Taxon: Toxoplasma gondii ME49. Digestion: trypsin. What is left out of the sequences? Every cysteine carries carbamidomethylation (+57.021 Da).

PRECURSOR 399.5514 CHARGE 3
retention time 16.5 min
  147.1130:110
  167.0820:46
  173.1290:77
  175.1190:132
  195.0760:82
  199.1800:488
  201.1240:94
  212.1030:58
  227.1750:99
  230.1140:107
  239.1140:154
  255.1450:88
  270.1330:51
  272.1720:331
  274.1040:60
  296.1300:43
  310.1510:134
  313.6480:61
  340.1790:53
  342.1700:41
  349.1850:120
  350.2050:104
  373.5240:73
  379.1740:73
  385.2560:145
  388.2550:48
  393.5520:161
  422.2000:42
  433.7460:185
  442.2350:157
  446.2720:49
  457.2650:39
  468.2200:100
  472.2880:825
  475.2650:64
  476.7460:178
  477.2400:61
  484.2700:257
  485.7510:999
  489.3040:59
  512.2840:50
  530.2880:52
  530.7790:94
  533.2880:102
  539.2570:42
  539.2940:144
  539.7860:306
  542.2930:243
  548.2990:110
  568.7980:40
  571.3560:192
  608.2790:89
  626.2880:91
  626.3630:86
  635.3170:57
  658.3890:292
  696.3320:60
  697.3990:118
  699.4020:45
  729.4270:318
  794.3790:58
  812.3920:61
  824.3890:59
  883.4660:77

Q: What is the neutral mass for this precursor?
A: 1195.632 Da [(m/z − 1.00728) × 3].

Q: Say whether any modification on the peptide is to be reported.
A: None.

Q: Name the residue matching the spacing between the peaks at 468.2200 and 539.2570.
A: The spacing of 71.0370 matches alanine (A), whose residue mass is 71.0371.

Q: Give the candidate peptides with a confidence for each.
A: TQTHASVSLPR
Estimated probability: 99%

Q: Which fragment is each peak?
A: 175.1190 is y1, 272.1720 is y2, 385.2560 is y3, 472.2880 is y4, 571.3560 is y5, 658.3890 is y6, 729.4270 is y7, 433.7460 is y8^2, 484.2700 is y9^2, 548.2990 is y10^2, 230.1140 is b2, 468.2200 is b4, 539.2570 is b5, 270.1330 is b5^2, 626.2880 is b6, 313.6480 is b6^2, 812.3920 is b8, 255.1450 is y2-NH3, 475.2650 is y9-H2O^2, 539.2940 is y10-H2O^2, 539.7860 is y10-NH3^2, 212.1030 is b2-H2O, 608.2790 is b6-H2O, 794.3790 is b8-H2O, 393.5520 is prec-H2O^3, 173.1290 is internal SL-CO, 201.1240 is internal SL, 239.1140 is internal TH, 310.1510 is internal THA

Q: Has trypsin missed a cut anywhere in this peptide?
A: Missed cleavages: none.

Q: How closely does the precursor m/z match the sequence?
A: The calculated m/z comes out at 399.5509, for an error of +1.2 ppm.